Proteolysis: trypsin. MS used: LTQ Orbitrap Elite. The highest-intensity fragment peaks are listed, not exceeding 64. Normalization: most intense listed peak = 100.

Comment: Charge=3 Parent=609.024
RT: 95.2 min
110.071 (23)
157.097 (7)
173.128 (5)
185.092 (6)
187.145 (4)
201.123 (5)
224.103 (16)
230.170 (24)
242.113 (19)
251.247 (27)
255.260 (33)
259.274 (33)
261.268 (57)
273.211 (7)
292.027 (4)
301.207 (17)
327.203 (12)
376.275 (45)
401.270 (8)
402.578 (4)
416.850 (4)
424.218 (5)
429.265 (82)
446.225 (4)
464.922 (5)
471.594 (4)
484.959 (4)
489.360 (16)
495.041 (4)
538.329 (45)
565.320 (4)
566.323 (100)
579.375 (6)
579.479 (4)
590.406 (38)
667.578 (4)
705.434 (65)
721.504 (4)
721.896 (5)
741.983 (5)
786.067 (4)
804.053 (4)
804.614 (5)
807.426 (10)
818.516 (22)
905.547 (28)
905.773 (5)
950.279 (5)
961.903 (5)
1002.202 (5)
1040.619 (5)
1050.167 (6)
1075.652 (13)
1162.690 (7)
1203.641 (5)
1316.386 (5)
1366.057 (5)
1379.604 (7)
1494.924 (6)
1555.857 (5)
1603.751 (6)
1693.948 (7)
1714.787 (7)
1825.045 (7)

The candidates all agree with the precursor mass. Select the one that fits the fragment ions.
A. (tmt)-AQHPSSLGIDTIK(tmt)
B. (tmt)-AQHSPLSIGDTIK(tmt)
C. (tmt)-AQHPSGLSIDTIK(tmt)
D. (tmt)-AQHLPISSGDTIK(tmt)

Option: C; peptide: (tmt)-AQHPSGLSIDTIK(tmt). How many b and y ions match? 11 for A, 9 for B, 13 for C and 7 for D.

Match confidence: secure
Fragment annotation: 110.071 (immonium H); 157.097 (int. PS-CO); 173.128 (int. LS-CO); 185.092 (int. PS); 201.123 (int. LS); 224.103 (int. PSG-H2O); 230.170 (whole tag); 242.113 (int. PSG); 273.211 (a1); 301.207 (b1); 376.275 (y1); 401.270 (a2); 429.265 (b2); 489.360 (y2); 538.329 (y8++); 566.323 (b3); 590.406 (y3); 705.434 (y4); 807.426 (b6); 818.516 (y5); 905.547 (y6); 1075.652 (y8); 1162.690 (y9); 1825.045 (precursor)